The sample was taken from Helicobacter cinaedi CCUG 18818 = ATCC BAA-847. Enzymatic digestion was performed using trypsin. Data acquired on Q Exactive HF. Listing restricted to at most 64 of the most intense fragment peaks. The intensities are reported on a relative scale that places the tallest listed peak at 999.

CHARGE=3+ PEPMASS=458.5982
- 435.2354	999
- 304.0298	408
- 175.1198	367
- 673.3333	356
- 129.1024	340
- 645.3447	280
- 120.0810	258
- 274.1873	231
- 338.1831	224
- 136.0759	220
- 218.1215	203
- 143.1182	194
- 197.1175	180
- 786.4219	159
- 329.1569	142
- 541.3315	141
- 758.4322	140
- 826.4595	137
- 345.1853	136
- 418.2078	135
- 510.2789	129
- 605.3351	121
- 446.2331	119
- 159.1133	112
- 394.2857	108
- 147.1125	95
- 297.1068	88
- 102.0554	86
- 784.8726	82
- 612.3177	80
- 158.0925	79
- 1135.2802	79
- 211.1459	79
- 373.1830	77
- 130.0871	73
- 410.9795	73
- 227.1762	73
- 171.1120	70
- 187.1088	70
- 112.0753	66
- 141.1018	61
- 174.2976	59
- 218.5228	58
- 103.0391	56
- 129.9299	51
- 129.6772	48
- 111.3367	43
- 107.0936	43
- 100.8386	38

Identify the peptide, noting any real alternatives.
GLKIEIDGIPYR
Probability: 0.99
Alternative assignments: none found

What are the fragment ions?
175.1198 -> y1 | 338.1831 -> y2 | 435.2354 -> y3 | 218.1215 -> y3^2+ | 605.3351 -> y5 | 171.1120 -> b2 | 541.3315 -> b5 | 826.4595 -> b8 | 158.0925 -> y1-NH3 | 418.2078 -> y3-NH3 | 141.1018 -> b3-H2O^2+ | 394.2857 -> b4-H2O | 143.1182 -> a2 | 211.1459 -> internal-IP | 102.0554 -> imm(E) | 136.0759 -> imm(Y)

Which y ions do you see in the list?
y1, y2, y3 and y5.

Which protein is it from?
Elongation factor P (efp, A0AAI8MLU7), residues 11 to 22.

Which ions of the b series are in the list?
b2, b5 and b8.